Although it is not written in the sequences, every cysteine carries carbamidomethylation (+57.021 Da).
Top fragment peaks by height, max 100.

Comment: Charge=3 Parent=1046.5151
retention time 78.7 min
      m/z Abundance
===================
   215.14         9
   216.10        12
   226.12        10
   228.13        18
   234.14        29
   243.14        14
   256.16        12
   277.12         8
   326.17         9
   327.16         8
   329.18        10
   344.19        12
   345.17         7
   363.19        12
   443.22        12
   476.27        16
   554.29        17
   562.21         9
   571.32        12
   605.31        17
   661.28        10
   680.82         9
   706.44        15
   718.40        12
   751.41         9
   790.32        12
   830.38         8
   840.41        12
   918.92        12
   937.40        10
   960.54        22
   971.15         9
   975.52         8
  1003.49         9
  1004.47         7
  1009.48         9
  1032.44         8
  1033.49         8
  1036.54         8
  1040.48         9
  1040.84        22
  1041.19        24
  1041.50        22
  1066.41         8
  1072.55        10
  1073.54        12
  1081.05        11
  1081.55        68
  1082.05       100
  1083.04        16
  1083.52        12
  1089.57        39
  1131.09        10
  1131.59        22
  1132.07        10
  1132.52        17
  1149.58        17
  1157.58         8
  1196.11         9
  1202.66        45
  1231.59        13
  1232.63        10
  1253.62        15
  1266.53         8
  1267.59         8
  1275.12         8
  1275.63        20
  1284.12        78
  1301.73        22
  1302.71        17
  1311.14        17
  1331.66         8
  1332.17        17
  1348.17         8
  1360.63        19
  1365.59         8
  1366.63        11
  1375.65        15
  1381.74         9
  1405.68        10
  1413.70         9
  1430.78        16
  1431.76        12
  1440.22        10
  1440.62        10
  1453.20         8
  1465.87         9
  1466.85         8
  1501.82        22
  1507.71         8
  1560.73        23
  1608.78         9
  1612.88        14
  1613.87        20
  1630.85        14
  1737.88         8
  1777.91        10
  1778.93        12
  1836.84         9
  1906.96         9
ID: INTNKPGDYEVEFEAEVLENKIELESK - 90%
Molecular formula: C138H217N33O50
Share of listed intensity explained: 48%
Bond coverage: 21 of 26
Protein: Apolipophorins (100120378, A0A7M7G5E8)
Protein positions: 1306-1332
Precursor neutral mass: 3136.523 Da
Order not shown by the fragments: I1-N2, P6-D8, N20-K21, S26-K27
Peak identities: {"216.10": "internal NT", "228.13": "b2", "234.14": "y2", "277.12": "internal EF", "326.17": "b6-17^2", "329.18": "b3", "344.19": "internal TNK", "345.17": "y3-18", "363.19": "y3", "443.22": "b4", "476.27": "y4", "554.29": "b5-17", "562.21": "internal PGDYE", "571.32": "b5", "605.31": "y5", "661.28": "internal PGDYEV", "680.82": "b12^2", "718.40": "y6", "751.41": "y13^2", "840.41": "b8", "918.92": "b16^2", "960.54": "y8", "1003.49": "b9", "1040.84": "precursor-17^3", "1072.55": "y9-17", "1089.57": "y9", "1132.52": "b10", "1149.58": "y19^2", "1202.66": "y10", "1231.59": "b11", "1275.12": "y22-18^2", "1275.63": "y22-17^2", "1284.12": "y22^2", "1301.73": "y11", "1331.66": "b23^2", "1332.17": "b23^2+i", "1348.17": "y23^2", "1360.63": "b12", "1430.78": "y12", "1501.82": "y13", "1507.71": "b13", "1630.85": "y14", "1777.91": "y15", "1836.84": "b16", "1906.96": "y16"}

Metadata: The sample is from Nasonia vitripennis. Proteolytic enzyme: trypsin. What were the spectra measured on? Q Exactive HF.